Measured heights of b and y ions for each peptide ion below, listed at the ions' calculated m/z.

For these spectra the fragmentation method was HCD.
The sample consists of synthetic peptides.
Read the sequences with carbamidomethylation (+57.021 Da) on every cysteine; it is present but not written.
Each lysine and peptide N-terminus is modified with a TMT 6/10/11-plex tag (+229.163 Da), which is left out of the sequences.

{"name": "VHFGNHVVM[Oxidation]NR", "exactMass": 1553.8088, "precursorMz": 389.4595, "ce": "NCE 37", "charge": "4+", "mzs": [175.119, 233.652, 289.162, 307.187, 307.835, 329.239, 335.697, 386.200, 392.719, 436.197, 461.248, 466.298, 535.266, 613.366, 634.334, 670.387, 784.430], "intensities": [33, 22, 17, 10, 4, 100, 27, 4, 40, 18, 21, 84, 23, 10, 6, 12, 38], "ion": ["y1", "b2^2", "y2", "b3^2", "b6^3", "b1", "b4^2", "y6^2", "b5^2", "y3", "b6^2", "b2", "y4", "b3", "y5", "b4", "b5"]}

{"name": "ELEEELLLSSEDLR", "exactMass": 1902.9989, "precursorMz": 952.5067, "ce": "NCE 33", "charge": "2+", "mzs": [175.119, 288.203, 359.213, 403.230, 472.297, 601.339, 706.337, 730.382, 819.421, 859.425, 932.505, 972.509, 1045.589, 1085.593, 1174.631, 1198.677, 1303.674, 1432.717, 1545.801, 1616.810, 1729.895], "intensities": [29, 100, 37, 8, 14, 18, 10, 14, 7, 33, 6, 36, 12, 29, 8, 12, 5, 9, 9, 10, 3], "ion": ["y1", "y2", "b1", "y3", "b2", "b3", "y6", "b4", "y7", "b5", "y8", "b6", "y9", "b7", "y10", "b8", "y11", "y12", "y13", "b12", "b13"]}

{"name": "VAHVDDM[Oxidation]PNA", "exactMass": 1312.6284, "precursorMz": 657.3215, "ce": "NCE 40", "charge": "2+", "mzs": [204.098, 301.151, 329.239, 376.219, 400.276, 433.732, 507.250, 537.335, 636.403, 751.430, 866.457, 1013.492], "intensities": [13, 27, 17, 29, 37, 100, 15, 54, 9, 12, 33, 2], "ion": ["y2", "y3", "b1", "b5^2", "b2", "b6^2", "b7^2", "b3", "b4", "b5", "b6", "b7"]}

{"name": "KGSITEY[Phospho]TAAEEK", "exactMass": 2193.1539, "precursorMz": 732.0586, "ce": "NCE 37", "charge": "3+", "mzs": [294.218, 322.728, 366.244, 376.276, 422.786, 473.310, 505.318, 537.832, 587.428, 634.361, 644.450, 659.346, 705.398, 709.870, 731.482, 745.389, 776.435, 780.907, 844.566, 845.429, 877.483, 909.950, 945.613, 1074.656, 1120.512, 1249.555, 1350.603], "intensities": [4, 5, 27, 38, 27, 30, 33, 54, 5, 35, 2, 34, 100, 29, 5, 23, 31, 12, 6, 6, 19, 3, 3, 4, 7, 2, 5], "ion": ["b1^2", "b2^2", "b3^2", "y1", "b4^2", "b5^2", "y2", "b6^2", "b1", "y3", "b2", "b7^2", "y4", "b8^2", "b3", "b9^2", "y5", "b10^2", "b4", "b11^2", "y6", "b12^2", "b5", "b6", "y7", "y8", "y9"]}